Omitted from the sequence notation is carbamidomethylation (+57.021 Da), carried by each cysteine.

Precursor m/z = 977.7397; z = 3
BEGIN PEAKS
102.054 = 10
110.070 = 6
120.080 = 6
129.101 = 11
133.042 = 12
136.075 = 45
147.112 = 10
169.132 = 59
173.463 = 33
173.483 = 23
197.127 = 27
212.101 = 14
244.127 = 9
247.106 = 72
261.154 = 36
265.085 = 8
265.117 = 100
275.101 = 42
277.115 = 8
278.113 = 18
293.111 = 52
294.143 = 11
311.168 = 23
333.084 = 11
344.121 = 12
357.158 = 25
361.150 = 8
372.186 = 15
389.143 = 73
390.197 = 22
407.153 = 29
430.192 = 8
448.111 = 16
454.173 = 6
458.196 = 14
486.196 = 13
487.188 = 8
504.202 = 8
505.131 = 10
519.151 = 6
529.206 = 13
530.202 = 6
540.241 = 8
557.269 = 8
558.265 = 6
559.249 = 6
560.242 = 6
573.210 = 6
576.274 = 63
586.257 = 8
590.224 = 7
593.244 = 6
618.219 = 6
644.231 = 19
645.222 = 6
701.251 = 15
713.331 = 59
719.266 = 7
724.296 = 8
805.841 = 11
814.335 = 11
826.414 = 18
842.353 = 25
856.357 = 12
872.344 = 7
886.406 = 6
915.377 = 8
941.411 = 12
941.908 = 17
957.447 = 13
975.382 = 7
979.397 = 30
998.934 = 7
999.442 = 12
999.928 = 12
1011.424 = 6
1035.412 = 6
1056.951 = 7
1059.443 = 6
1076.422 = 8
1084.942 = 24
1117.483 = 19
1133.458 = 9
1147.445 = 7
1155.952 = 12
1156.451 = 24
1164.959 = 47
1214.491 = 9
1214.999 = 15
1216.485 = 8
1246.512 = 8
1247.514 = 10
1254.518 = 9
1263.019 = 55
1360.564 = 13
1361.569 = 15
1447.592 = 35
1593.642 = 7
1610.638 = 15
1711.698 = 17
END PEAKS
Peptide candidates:
1) EYNPVCGDDGLTYSNECMLHWENK - confident, 99%
Precursor mass error: +0.9 ppm
Observed mass: 2930.197 Da
Stretches of unproven order: E1-Y2, G7-D8, G10-L11
Identified fragments: {"102.054": "a1", "110.070": "H immonium", "129.101": "y1-H2O", "133.042": "C(cam) immonium", "136.075": "Y immonium", "147.112": "y1", "169.132": "int. PV-CO", "197.127": "int. PV", "212.101": "int. NP", "244.127": "y2-NH3", "261.154": "y2", "265.117": "a2", "275.101": "b2-H2O", "278.113": "int. YN", "293.111": "b2", "311.168": "int. NPV", "333.084": "int. CGD", "357.158": "int. PVC", "372.186": "y3-H2O", "389.143": "b3-H2O", "390.197": "y3", "407.153": "b3", "448.111": "int. CGDD", "486.196": "b4-H2O", "504.202": "b4", "529.206": "int. PVCGD", "558.265": "y4-H2O", "559.249": "y8²⁺", "576.274": "y4", "644.231": "int. PVCGDD", "713.331": "y5", "724.296": "y11²⁺", "805.841": "y12²⁺", "826.414": "y6", "842.353": "y21³⁺", "856.357": "y13²⁺", "941.411": "y15²⁺", "941.908": "y15²⁺ iso1", "957.447": "y7", "998.934": "y16²⁺", "999.442": "y16²⁺ iso1", "1076.422": "y18-NH3²⁺", "1084.942": "y18²⁺", "1117.483": "y8", "1155.952": "y19-H2O²⁺", "1156.451": "y19-NH3²⁺", "1164.959": "y19²⁺", "1214.491": "y20²⁺", "1214.999": "y20²⁺ iso1", "1246.512": "y9", "1247.514": "y9 iso1", "1254.518": "y21-NH3²⁺", "1263.019": "y21²⁺", "1360.564": "y10", "1361.569": "y10 iso1", "1447.592": "y11", "1593.642": "y12-NH3", "1711.698": "y13"}

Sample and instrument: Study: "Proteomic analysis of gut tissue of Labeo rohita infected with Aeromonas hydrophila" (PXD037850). Material from Labeo rohita was analysed. Recorded for this sample: material: intestine tissue; treatment: vehicle (PBS injection); time: 48 hours post infection. The digesting enzyme was trypsin. Fragment spectra were generated by HCD and measured on Orbitrap Fusion.